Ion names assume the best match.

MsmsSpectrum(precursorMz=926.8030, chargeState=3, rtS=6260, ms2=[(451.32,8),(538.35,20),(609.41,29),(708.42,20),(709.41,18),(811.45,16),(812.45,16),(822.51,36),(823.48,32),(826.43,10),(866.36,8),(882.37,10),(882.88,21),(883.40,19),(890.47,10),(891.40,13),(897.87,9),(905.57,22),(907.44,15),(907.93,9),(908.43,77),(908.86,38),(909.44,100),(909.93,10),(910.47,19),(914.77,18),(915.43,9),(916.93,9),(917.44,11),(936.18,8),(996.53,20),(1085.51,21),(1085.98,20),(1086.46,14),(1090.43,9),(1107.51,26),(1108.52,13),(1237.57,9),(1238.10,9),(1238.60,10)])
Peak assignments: 451.32: y1, 538.35: y2, 609.41: y3, 708.42: y4, 822.51: y5, 826.43: b17-H2O(2+), 882.88: b18-H2O(2+), 907.44: b9, 909.44: y6, 996.53: y7, 1085.51: b22(2+), 1107.51: b11, 1108.52: b11 13C
Suggested sequence: M[Oxidation]SGDLSSNVTVSVTSSTISSNVASK[iTRAQ8plex] (confidence 0.90)
Modified residues: oxidation on M1 and an iTRAQ 8-plex tag on K25 | Molecular formula: C106[13C]7H196N31[15N]O46S | Theoretical neutral mass: 2777.3907 Da | Precursor error: -1.3 ppm | Explained intensity: 43% | Backbone bonds with an ion: 9 of 24 | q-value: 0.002 | Taxon: Homo sapiens | Observed mass: 2777.387 Da | Order taken from the database: M1-V9, T10-V11, S12-I18

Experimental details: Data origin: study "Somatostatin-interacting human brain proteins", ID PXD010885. Source organism: Homo sapiens. Recorded for this sample: material: brain frontal lobe extract; clinical group: non-dementia postmortem; extract: streptavidin affinity capture eluate with biotinylated somatostatin peptide baits; mixed baits: SST28, SST14, SST14Δ7–10 control. The digesting enzyme was trypsin. Spectra were acquired by CID fragmentation; the instrument was Orbitrap Fusion ETD. Expect fragment mass errors of up to 0.5 m/z.